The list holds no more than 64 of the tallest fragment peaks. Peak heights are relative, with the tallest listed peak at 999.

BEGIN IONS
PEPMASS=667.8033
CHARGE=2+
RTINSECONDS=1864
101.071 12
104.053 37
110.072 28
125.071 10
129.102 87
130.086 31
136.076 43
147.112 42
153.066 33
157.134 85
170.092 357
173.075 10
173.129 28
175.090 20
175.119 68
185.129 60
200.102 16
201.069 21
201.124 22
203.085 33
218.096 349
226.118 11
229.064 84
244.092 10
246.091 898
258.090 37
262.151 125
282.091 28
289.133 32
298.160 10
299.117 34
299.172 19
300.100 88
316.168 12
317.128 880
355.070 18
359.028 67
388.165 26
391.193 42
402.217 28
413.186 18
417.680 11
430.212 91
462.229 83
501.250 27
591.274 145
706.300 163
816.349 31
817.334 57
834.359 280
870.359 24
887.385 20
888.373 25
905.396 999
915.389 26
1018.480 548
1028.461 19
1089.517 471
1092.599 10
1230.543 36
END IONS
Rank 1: NMAIAQDEAESR
Posterior probability: 99%
Modifications: none
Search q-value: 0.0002
Neutral mass: 1333.592 Da
Order not shown by the fragments: N1-M2
Fragment assignments:
  175.119 y1
  262.151 y2
  391.193 y3
  462.229 y4
  591.274 y5
  706.300 y6
  834.359 y7
  417.680 y7++
  905.396 y8
  1018.480 y9
  1089.517 y10
  246.091 b2
  317.128 b3
  430.212 b4
  501.250 b5
  816.349 y7-H2O
  817.334 y7-NH3
  887.385 y8-H2O
  888.373 y8-NH3
  229.064 b2-NH3
  299.117 b3-H2O
  300.100 b3-NH3
  413.186 b4-NH3
  218.096 a2
  289.133 a3
  402.217 a4
  157.134 AI-CO internal
  175.090 MA-CO internal
  185.129 AI internal
  200.102 AQ internal
  203.085 MA internal
  244.092 QD internal
  316.168 MAI internal
  101.071 immonium Q
  104.053 immonium M

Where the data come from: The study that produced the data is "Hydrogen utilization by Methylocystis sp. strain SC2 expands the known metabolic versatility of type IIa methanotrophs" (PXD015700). The specimen is from Methylocystis hydrogenophila. The sample: strain: SC2; material: cells. Digestion: trypsin. Instrument used: Q Exactive.